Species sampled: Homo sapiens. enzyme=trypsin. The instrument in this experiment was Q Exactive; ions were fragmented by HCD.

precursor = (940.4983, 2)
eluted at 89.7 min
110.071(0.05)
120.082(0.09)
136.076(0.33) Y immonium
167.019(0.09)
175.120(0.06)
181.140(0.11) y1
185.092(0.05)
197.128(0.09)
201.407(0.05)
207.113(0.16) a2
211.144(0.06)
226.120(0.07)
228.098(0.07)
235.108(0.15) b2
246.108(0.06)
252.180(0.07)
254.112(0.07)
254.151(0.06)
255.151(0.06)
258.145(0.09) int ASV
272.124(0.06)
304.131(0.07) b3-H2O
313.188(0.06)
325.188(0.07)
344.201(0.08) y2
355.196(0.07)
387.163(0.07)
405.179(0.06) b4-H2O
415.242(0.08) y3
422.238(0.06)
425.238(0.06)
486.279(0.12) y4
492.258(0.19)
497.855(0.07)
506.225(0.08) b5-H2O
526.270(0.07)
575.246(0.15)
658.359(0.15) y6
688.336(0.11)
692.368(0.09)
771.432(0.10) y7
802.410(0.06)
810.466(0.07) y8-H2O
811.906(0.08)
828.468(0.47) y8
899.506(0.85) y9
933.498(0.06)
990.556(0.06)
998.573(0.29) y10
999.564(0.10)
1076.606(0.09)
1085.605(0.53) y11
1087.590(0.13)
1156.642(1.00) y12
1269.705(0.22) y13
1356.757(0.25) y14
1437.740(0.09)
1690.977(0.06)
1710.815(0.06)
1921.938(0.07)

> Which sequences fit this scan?
AYSTTSIASVAGLTAAAYR[Label:13C(6)]
P(correct): 99%

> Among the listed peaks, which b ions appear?
b2.

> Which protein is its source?
NADH dehydrogenase [ubiquinone] 1 alpha subcomplex subunit 11 (NDUFA11, Q86Y39), residues 22 to 40.